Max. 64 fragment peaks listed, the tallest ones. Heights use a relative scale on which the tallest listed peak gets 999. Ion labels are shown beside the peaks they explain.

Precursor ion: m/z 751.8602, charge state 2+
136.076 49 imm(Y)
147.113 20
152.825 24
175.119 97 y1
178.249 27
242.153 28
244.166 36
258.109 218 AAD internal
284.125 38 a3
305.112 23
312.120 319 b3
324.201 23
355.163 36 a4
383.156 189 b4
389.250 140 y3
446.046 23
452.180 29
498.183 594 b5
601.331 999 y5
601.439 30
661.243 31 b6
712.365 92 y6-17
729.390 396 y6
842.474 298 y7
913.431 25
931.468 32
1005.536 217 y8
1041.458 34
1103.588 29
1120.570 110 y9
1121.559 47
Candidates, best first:
  [-18.0106]-EEAADYLQPDTIR (confidence 75%)

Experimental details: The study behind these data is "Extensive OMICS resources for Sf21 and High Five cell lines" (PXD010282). Organisms in this study: Spodoptera frugiperda and Trichoplusia ni. Recorded for this sample: strain: High Five; material: cells; extract: tryptic peptides, high pH reversed-phase prefractionated; method: MaxQuant Andromeda peak list, HCD FTMS. Protease: trypsin. These are deconvoluted peaks, so an ion of higher charge, the precursor included, can appear at its 1+ m/z.